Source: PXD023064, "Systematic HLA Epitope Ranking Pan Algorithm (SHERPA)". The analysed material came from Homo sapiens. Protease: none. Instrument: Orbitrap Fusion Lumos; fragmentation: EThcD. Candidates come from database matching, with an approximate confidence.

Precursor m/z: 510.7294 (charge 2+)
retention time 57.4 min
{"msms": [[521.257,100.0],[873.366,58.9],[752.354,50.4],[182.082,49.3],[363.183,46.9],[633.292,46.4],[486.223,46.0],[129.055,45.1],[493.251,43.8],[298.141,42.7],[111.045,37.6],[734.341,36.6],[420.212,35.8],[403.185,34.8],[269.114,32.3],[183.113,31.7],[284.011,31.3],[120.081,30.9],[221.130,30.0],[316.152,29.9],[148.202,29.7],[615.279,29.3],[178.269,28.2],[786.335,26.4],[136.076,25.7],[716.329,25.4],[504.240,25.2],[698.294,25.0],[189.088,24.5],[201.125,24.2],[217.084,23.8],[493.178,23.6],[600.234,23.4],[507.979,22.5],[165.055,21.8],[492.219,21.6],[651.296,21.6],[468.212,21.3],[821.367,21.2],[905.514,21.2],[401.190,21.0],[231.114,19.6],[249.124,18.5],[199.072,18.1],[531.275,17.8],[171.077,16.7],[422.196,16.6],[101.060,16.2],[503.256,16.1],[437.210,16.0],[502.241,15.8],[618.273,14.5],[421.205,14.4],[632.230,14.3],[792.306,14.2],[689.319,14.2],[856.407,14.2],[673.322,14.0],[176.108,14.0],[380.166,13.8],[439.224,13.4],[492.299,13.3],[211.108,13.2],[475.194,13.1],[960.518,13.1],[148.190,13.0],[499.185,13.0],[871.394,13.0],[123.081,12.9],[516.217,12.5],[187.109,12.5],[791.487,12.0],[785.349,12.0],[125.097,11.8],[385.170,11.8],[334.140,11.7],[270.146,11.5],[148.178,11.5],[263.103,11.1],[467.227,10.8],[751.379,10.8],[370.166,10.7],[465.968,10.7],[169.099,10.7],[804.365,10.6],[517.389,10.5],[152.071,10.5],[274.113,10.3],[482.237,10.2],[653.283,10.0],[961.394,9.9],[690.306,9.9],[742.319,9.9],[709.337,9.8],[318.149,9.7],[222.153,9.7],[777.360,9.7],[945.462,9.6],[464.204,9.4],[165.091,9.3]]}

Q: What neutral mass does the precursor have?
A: Computed: 1019.444 Da. Method: (m/z − 1.00728) × 2.

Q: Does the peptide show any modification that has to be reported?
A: No reportable modification.

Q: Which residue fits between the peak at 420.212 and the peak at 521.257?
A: Delta = 101.045; match: threonine (T) (residue mass 101.048).

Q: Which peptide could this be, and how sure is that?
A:
1) DTVSTFTSY | 0.99

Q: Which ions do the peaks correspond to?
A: 120.081 = immonium F, 136.076 = immonium Y, 182.082 = y1, 189.088 = a2, 199.072 = b2-H2O, 217.084 = b2, 269.114 = y2, 298.141 = b3-H2O, 316.152 = b3, 370.166 = y3, 385.170 = b4-H2O, 403.185 = b4, 420.212 = c4, 486.223 = b5-H2O, 504.240 = b5, 521.257 = c5, 618.273 = y5, 633.292 = b6-H2O, 651.296 = b6, 690.306 = z6+H, 734.341 = b7-H2O, 752.354 = b7, 804.365 = y7, 821.367 = b8-H2O, 856.407 = c8

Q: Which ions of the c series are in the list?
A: c4, c5 and c8.

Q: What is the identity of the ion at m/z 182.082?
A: What appears at m/z 182.082 is y1, namely the last residue (Y), charge 1+.

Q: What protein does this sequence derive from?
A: 26S proteasome non-ATPase regulatory subunit 6 (PSMD6, Q15008), residues 203 to 211.

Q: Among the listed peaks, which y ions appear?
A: y1, y2, y3, y5 and y7.